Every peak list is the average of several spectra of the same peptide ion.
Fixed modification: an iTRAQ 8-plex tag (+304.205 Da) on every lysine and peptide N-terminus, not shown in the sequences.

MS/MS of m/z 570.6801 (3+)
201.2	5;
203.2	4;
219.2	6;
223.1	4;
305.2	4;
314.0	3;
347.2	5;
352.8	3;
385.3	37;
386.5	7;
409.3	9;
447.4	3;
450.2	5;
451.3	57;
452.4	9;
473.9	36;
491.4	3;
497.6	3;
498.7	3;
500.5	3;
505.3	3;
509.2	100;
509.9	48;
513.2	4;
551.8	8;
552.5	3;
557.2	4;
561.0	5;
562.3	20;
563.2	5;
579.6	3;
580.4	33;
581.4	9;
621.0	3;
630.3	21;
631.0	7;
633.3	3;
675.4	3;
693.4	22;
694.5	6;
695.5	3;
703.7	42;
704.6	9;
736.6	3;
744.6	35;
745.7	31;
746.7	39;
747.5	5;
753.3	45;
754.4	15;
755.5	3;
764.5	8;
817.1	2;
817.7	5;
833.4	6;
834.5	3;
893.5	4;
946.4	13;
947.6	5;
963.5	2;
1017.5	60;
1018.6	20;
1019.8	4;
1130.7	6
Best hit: SLQALEAIEK (99%)
Mods: only the fixed ones; Molecular formula: C62[13C]14H132N18[15N]2O23; Monoisotopic mass: 1709.0185 Da
Matched peaks:
mz,ion
451.3,y1
580.4,y2
693.4,y3
347.2,y3(2+)
764.5,y4
893.5,y5
447.4,y5(2+)
505.3,b2
633.3,b3
409.3,b5(2+)
946.4,b6
473.9,b6(2+)
1017.5,b7
509.2,b7(2+)
1130.7,b8
630.3,b9(2+)
562.3,y2-18
675.4,y3-18
452.4,y1 iso1
563.2,y2-18 iso1
581.4,y2 iso1
694.5,y3 iso1
1018.6,b7 iso1

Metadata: The sample was obtained from Arabidopsis thaliana. Fragmentation | CID. MS2 resolution: low (0.5 m/z tolerance).